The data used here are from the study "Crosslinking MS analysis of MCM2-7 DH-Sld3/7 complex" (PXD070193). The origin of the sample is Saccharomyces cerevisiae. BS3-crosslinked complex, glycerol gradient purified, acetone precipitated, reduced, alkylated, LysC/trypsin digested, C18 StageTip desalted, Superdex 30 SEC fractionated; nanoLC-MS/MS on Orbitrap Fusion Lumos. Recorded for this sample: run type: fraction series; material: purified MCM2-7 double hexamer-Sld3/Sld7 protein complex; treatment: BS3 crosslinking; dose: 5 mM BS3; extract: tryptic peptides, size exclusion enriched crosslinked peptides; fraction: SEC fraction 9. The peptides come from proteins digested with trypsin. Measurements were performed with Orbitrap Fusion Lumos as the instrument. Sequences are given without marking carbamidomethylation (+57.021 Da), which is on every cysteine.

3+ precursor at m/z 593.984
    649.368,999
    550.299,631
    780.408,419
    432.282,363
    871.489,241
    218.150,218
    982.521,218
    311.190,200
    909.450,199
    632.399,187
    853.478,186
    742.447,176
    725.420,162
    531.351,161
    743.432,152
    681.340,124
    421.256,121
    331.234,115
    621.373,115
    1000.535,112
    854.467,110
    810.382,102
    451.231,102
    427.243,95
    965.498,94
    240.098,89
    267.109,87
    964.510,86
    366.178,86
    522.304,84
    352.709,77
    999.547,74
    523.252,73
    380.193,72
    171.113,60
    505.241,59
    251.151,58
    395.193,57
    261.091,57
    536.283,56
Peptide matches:
1. VAIHEVMEQQ(-nh3)TVTIAK - low
2. VAIHEVMEQ(-nh3)QTVTIAK - very low
Too few site-determining ions to place the modification firmly.
Precursor neutral mass: 1778.930 Da
Fragment assignments for the first candidate: b2 (171.113), y2 (218.150), QQ(-nh3) internal (240.098), IH internal (251.151), ME internal (261.091), HE internal (267.109), y3 (331.234), HEV internal (366.178), IHE internal (380.193), b4 (421.256), y8-H2O 2+ (427.243), y4 (432.282), AIHE internal (451.231), a5 (522.304), y5 (531.351), b5 (550.299), a6 (621.373), y6 (632.399), b6 (649.368), y7-H2O (725.420), y7 (743.432), b7 (780.408), y8-H2O (853.478), y8-NH3 (854.467), y8 (871.489), b8 (909.450), y9-H2O (982.521), y9 (1000.535)